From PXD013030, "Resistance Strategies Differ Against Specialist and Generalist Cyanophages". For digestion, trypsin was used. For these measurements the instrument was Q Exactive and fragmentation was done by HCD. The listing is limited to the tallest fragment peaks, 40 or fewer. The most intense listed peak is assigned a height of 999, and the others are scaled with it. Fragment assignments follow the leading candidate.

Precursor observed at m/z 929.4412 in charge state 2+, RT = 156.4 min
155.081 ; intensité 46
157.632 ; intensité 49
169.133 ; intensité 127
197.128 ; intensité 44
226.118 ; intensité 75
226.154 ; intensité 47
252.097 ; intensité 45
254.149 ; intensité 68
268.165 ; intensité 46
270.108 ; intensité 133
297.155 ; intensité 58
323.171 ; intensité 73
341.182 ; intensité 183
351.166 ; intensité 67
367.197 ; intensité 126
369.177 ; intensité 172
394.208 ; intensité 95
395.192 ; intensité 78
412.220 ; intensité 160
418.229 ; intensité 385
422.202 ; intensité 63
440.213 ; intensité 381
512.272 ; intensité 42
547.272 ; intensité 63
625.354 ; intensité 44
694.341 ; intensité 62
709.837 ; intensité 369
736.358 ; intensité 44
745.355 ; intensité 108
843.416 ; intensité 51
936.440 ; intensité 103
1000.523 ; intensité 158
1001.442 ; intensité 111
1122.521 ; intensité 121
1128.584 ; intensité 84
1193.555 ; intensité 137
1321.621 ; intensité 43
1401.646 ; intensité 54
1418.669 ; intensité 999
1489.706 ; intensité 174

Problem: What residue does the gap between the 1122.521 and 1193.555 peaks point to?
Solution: Gap 71.034: alanine (A), residue mass 71.037.

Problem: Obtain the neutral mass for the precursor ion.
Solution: 1856.868 Da = 2 × (m/z − 1.00728).

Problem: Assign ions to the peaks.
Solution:
- y12, 1418.669
- y4, 418.229
- b5, 440.213
- y12^2+, 709.837
- a4, 341.182
- y13, 1489.706
- b4, 369.177
- a5, 412.220
- y10, 1193.555
- b3, 270.108
- int PV-CO, 169.133
- y9, 1122.521
- y13^2+, 745.355
- y8, 936.440
- int PQ, 226.118
- int GPV, 254.149
- b4-H2O, 351.166
- y5, 547.272
- b5-H2O, 422.202
- y6, 694.341
- int APQ, 297.155
- y12-NH3, 1401.646
- y15^2+, 843.416
- int GP, 155.081
- int PVA, 268.165
- b3-H2O, 252.097
- b8, 736.358
- int PV, 197.128
- y11, 1321.621

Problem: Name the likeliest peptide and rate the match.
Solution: DGPVAPQAWNQFEPSSK - firm

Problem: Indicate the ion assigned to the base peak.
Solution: Peak at m/z 1418.669, assigned y12: the last 12 residues (PQAWNQFEPSSK), charge 1+.

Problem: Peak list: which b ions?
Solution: b3, b4, b5 and b8.